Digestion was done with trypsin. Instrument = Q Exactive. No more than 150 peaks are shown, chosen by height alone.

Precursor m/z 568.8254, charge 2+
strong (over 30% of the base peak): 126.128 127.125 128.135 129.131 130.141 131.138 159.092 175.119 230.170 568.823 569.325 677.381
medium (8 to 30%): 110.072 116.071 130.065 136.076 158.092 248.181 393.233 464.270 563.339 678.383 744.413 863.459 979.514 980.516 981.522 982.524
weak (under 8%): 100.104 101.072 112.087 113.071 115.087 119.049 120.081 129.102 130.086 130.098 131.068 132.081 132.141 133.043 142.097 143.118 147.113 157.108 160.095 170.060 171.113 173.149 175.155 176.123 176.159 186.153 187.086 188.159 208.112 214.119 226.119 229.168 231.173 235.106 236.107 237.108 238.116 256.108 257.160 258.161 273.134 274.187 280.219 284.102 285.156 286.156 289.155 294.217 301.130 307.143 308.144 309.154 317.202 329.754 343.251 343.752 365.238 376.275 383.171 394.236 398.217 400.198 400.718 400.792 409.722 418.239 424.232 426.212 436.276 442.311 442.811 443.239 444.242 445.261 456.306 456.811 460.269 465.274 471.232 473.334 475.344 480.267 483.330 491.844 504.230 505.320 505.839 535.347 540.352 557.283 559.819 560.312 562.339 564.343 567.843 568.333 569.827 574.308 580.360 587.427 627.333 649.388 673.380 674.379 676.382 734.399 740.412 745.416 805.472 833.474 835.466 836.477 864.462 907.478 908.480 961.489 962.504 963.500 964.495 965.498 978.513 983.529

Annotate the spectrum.
  112.087 immonium R-NH3
  126.128 reporter
  127.125 reporter
  128.135 reporter
  129.131 reporter
  130.141 reporter
  131.138 reporter
  132.141 reporter isotope
  136.076 immonium Y
  143.118 internal GI-CO
  157.108 y_1-H2O
  158.092 y_1-NH3
  159.092 immonium W
  160.095 immonium W isotope
  171.113 internal GI
  175.119 y_1
  176.123 y_1 isotope
  230.170 cleaved tag
  231.173 cleaved tag isotope
  257.160 y_2-NH3
  258.161 internal WV-CO
  273.134 internal NW-CO
  274.187 y_2
  285.156 internal GIN
  286.156 internal WV
  301.130 internal NW
  365.238 a_1
  393.233 b_1
  394.236 b_1 isotope
  400.198 internal NWV
  443.239 y_3-NH3
  444.242 y_3-NH3 isotope
  460.269 y_3
  471.232 internal GINW
  535.347 a_3
  557.283 y_4-NH3
  559.819 prec-H2O++
  560.312 prec-NH3++
  563.339 b_3
  564.343 b_3 isotope
  568.823 prec++
  569.325 prec++ isotope
  569.827 prec++ 2nd isotope
  574.308 y_4
  649.388 a_4
  677.381 b_4
  678.383 b_4 isotope
  744.413 y_6
  745.416 y_6 isotope
  835.466 a_5
  836.477 a_5 isotope
  863.459 b_5
  864.462 b_5 isotope

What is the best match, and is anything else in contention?
(tmt)-YGINWVR
ID confidence: 95%

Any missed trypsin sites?
Count: 0.